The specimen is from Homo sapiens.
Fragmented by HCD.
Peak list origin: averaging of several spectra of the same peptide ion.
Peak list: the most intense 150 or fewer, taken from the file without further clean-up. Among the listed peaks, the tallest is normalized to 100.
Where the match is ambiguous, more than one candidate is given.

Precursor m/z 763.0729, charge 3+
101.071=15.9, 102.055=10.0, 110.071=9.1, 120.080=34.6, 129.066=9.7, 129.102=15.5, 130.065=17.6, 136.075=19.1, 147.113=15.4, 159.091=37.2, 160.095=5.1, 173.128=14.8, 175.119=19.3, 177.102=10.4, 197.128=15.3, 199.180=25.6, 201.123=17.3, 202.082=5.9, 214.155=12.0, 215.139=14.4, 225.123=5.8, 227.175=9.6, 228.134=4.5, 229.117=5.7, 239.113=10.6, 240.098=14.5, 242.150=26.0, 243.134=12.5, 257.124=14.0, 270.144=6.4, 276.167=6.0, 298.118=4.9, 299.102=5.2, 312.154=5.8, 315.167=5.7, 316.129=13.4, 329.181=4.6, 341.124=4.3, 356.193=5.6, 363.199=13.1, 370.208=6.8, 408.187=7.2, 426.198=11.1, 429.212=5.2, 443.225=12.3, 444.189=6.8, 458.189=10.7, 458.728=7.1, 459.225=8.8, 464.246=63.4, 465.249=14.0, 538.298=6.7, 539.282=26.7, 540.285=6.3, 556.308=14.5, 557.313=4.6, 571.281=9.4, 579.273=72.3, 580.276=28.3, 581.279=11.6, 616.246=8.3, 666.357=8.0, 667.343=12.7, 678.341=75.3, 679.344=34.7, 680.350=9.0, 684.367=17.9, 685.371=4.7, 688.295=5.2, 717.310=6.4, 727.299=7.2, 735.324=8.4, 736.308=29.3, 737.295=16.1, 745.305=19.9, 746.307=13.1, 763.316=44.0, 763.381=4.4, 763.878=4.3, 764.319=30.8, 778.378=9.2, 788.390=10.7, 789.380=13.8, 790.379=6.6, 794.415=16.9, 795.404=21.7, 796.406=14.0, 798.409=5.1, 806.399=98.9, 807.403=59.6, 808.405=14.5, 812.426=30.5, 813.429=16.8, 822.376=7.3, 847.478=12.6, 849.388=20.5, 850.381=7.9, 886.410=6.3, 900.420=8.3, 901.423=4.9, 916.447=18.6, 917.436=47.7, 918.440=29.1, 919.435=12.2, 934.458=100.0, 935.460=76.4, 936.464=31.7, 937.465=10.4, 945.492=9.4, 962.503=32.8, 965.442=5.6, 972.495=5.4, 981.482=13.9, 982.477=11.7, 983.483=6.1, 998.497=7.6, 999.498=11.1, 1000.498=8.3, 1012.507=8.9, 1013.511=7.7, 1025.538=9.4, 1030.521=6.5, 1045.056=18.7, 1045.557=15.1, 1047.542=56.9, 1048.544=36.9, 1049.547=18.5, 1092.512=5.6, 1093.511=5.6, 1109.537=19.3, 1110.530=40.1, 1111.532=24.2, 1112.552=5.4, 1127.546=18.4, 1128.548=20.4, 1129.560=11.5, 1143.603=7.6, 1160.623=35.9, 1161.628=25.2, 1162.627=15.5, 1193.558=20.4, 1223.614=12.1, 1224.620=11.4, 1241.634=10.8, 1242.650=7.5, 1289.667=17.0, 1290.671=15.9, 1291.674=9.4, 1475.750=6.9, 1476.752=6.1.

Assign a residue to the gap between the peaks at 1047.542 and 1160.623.
The spacing of 113.081 matches leucine or isoleucine (L/I), whose residue mass is 113.084.

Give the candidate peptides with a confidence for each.
1. NQVLQTKWELLQQVDTSTR [98%]

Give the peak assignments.
101.071 is Q immonium; 102.055 is E immonium; 159.091 is W immonium; 160.095 is W immonium isotope; 175.119 is y1+; 199.180 is internal-LL-CO; 214.155 is internal-LQ-CO; 215.139 is internal-EL-CO; 225.123 is internal-EL-H2O; 227.175 is internal-LL; 228.134 is internal-QV; 242.150 is internal-LQ; 243.134 is internal-EL; 257.124 is internal-QQ; 276.167 is y2+; 298.118 is internal-WE-H2O; 316.129 is internal-WE; 356.193 is internal-QQV; 363.199 is y3+; 370.208 is internal-LQQ; 429.212 is internal-WEL; 458.728 is y8-H2O++; 464.246 is y4+; 465.249 is y4+ isotope; 557.313 is internal-KWEL; 579.273 is y5+; 580.276 is y5+ isotope; 581.279 is y5+ 2nd isotope; 666.357 is b6-H2O+; 667.343 is b6-NH3+; 678.341 is y6+; 679.344 is y6+ isotope; 680.350 is y6+ 2nd isotope; 684.367 is b6+; 685.371 is b6+ isotope; 788.390 is y7-H2O+; 789.380 is y7-NH3+; 790.379 is y7-NH3+ isotope; 806.399 is y7+; 807.403 is y7+ isotope; 808.405 is y7+ 2nd isotope; 916.447 is y8-H2O+; 917.436 is y8-NH3+; 918.440 is y8-NH3+ isotope; 919.435 is y8-NH3+ 2nd isotope; 934.458 is y8+; 935.460 is y8+ isotope; 936.464 is y8+ 2nd isotope; 937.465 is y8+ 3rd isotope; 1030.521 is y9-NH3+; 1047.542 is y9+; 1048.544 is y9+ isotope; 1049.547 is y9+ 2nd isotope; 1143.603 is y10-NH3+; 1160.623 is y10+; 1161.628 is y10+ isotope; 1162.627 is y10+ 2nd isotope; 1289.667 is y11+; 1290.671 is y11+ isotope; 1291.674 is y11+ 2nd isotope; 1475.750 is y12+; 1476.752 is y12+ isotope

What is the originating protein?
Keratin, type II cytoskeletal 1 (KRT1, P04264), residues 205 to 223.

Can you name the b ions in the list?
b6.

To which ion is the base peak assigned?
Assignment for m/z 934.458: y8+, i.e. the last 8 residues (QQVDTSTR), charge 1+.

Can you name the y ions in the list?
y1, y2, y3, y4, y5, y6, y7, y8, y9, y10, y11 and y12.